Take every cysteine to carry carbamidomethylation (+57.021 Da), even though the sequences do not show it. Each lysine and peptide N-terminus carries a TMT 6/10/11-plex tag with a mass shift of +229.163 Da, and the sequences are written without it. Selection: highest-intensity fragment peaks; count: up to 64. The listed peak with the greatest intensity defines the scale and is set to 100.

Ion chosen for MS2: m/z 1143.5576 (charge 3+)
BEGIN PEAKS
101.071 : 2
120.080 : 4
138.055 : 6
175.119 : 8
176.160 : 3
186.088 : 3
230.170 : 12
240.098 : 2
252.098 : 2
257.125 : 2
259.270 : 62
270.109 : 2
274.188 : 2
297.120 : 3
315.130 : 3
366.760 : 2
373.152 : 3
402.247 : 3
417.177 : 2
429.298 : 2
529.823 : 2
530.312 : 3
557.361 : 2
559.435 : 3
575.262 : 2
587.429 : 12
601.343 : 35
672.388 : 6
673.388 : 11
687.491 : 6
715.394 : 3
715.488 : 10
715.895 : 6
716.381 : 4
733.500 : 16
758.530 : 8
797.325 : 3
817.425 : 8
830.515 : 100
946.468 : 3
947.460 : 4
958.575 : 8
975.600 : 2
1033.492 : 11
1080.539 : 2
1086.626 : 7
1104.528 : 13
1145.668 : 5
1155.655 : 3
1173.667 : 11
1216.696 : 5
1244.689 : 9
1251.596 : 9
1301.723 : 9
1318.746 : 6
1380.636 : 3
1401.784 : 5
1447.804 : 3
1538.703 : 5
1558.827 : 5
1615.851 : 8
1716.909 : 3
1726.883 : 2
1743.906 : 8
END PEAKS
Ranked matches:
1. KQN[+0.9840]QQSAGQQ[+0.9840]GQFGTEFASETDAQQVR (0.70)
2. KQN[+0.9840]QQSAGQ[+0.9840]QGQFGTEFASETDAQQVR (0.25)
Positional isomers that this scan does not fully resolve.
Precursor neutral mass: 3427.651 Da
Annotation for the leading candidate: imm. Q = 101.07 | imm. F = 120.08 | y1 = 175.12 | internal GQ = 186.09 | whole tag = 230.17 | internal QQ = 257.13 | y2 = 274.19 | internal GQQ[+0.9840] = 315.13 | y3 = 402.25 | a1 = 559.44 | b1 = 587.43 | y5 = 601.34 | a2 = 687.49 | b9++ = 715.39 | b2 = 715.49 | y7 = 817.43 | b3 = 830.52 | y8 = 946.47 | b4 = 958.58 | y9 = 1033.49 | b16-H2O++ = 1080.54 | b5 = 1086.63 | y10 = 1104.53 | a6 = 1145.67 | b6-H2O = 1155.66 | b6 = 1173.67 | y11 = 1251.60 | b8 = 1301.72 | y12 = 1380.64 | y14 = 1538.70 | b10 = 1558.83 | b11 = 1615.85 | b12-NH3 = 1726.88 | b12 = 1743.91

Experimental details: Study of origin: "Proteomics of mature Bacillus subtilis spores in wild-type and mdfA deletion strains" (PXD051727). The biological material was derived from Bacillus subtilis PY79. Conditions of this sample: strain: PY79; material: mature spores; extract: high pH reversed-phase peptide fraction; fraction: 2. Digested with trypsin. The instrument was Orbitrap Fusion.